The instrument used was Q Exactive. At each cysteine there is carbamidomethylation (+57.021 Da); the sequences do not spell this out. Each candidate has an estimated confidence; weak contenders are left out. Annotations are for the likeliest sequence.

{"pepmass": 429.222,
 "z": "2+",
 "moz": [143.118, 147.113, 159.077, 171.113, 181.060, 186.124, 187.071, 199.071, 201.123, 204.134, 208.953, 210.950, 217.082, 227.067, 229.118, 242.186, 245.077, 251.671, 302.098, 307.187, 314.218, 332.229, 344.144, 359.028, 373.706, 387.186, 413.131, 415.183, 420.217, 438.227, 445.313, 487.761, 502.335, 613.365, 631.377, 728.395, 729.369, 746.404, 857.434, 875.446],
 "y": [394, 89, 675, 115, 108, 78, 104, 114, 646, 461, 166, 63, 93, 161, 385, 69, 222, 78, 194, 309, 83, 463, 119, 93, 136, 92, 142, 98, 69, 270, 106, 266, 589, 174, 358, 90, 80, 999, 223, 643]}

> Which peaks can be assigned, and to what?
143.118 [GL-CO internal], 147.113 [y1], 159.077 [EG-CO internal], 171.113 [GL internal], 186.124 [y2-H2O], 187.071 [EG internal], 199.071 [a2], 204.134 [y2], 217.082 [DE-CO internal], 227.067 [b2], 242.186 [LK internal], 245.077 [DE internal], 251.671 [y5++], 302.098 [DEG internal], 307.187 [y6-H2O++], 314.218 [y3-H2O], 332.229 [y3], 373.706 [y7++], 413.131 [b4], 415.183 [DEGL internal], 420.217 [precursor-H2O++], 445.313 [y4], 502.335 [y5], 613.365 [y6-H2O], 631.377 [y6], 728.395 [y7-H2O], 746.404 [y7], 857.434 [precursor]

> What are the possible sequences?
(-h2o)-EDEGLKGK
ID confidence: very strong
Other contenders: none

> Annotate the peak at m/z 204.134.
The signal at m/z 204.134 corresponds to y2, namely the last 2 residues (GK), charge 1+.

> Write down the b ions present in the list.
b2 and b4.

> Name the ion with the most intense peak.
m/z: 746.404 | Ion: y7 | Description: the last 7 residues (DEGLKGK), charge 1+